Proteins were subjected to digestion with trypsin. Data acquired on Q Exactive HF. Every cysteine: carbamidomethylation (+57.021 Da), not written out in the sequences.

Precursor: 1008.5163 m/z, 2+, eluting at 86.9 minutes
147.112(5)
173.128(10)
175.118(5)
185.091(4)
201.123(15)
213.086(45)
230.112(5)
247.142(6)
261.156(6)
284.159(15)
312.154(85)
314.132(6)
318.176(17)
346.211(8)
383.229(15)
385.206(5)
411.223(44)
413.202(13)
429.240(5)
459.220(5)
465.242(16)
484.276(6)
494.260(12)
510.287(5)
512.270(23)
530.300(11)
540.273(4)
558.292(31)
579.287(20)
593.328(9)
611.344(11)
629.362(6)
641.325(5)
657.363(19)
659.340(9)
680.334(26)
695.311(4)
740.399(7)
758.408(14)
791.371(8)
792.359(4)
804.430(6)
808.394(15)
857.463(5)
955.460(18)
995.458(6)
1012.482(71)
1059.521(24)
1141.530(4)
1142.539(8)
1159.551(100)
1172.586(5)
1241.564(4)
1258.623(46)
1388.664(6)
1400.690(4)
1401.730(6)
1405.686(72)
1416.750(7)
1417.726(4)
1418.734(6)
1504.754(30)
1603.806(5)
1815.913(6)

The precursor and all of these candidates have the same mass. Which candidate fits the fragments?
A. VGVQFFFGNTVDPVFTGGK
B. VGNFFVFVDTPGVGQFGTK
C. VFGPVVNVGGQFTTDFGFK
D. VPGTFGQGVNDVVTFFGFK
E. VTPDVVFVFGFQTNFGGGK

E (VTPDVVFVFGFQTNFGGGK). Matched fragment ions of the b and y series: 2 for A, 1 for B, 3 for C, 1 for D and 19 for E.

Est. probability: 0.99
Assigned peaks: y1 = 147.112, a2 = 173.128, int. PD-CO = 185.091, b2 = 201.123, int. PD = 213.086, int. QT = 230.112, int. VF = 247.142, y3 = 261.156, int. PDV = 312.154, int. TPD = 314.132, y4 = 318.176, int. VVF = 346.211, a4 = 385.206, int. PDVV = 411.223, b4 = 413.202, y5 = 465.242, a5 = 484.276, b5-H2O = 494.260, b5 = 512.270, int. PDVVF = 558.292, y6 = 579.287, b6-H2O = 593.328, b6 = 611.344, int. PDVVFV = 657.363, y7 = 680.334, b7-H2O = 740.399, b7 = 758.408, y8-NH3 = 791.371, y8 = 808.394, y9 = 955.460, y10-NH3 = 995.458, y10 = 1012.482, y11-H2O = 1141.530, y11 = 1159.551, y12 = 1258.623, y13-NH3 = 1388.664, y13 = 1405.686, y14 = 1504.754, y17 = 1815.913